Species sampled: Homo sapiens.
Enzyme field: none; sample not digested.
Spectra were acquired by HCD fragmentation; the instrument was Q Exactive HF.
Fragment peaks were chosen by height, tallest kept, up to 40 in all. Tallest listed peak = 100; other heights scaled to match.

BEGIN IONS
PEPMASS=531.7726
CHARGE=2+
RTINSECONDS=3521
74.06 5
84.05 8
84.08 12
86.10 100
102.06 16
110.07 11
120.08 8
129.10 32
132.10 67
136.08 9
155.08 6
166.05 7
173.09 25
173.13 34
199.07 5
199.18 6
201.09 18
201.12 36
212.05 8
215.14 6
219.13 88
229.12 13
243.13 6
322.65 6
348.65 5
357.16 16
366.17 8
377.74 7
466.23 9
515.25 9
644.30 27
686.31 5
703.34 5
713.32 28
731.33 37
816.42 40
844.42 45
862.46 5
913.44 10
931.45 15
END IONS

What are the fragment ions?
immonium L/I at 86.10 | y_2 at 219.13 | y_1 at 132.10 | b_7 at 844.42 | a_7 at 816.42 | b_6 at 731.33 | y_2-H2O at 201.12 | b_6-H2O at 713.32 | b_5 at 644.30 | immonium E at 102.06 | b_6-H2O^2 at 357.16 | b_8 at 931.45 | b_8-H2O at 913.44 | b_4 at 515.25 | b_8^2 at 466.23 | b_6^2 at 366.17 | immonium E-H2O at 84.05 | b_5^2 at 322.65 | a_6 at 703.34 | immonium T at 74.06

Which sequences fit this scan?
RETQESLSL
Reliability: 90%

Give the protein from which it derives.
Liprin-alpha-2 (PPFIA2, O75334), residues 50 to 58.

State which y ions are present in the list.
y1 and y2.